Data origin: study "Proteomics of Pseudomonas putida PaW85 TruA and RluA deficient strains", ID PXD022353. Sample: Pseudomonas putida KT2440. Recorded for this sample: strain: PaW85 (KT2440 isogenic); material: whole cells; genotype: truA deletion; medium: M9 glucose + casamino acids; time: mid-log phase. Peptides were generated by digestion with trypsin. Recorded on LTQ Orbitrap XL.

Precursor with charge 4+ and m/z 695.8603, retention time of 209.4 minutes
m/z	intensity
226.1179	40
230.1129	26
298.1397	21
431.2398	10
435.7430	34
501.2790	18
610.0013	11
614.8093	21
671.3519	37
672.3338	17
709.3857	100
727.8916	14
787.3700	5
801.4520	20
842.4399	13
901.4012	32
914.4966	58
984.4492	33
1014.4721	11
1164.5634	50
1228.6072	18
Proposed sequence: MLAHGASSTQITQIITLLNDHTVC[+57.0215]R [high]
Modifications: carbamidomethylation on C24
Elemental formula: C117H198N36O38S2
Calculated monoisotopic mass: 2779.4109 Da
Explained intensity: 33%
Backbone bonds with an ion: 8 of 24
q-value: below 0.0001
Protein match: CBS domain protein (PP_0354, Q88QY0)
Protein's organism: Pseudomonas putida
Observed mass: 2779.412 Da
Stretches of unproven order: M1-Q10, T12-Q13, T16-L17, N19-D20, H21-R25
Fragment assignments:
672.3338 → y5
901.4012 → y7
1014.4721 → y8
1228.6072 → y10
614.8093 → y10 2+
671.3519 → y11 2+
727.8916 → y12 2+
842.4399 → y14 2+
984.4492 → b10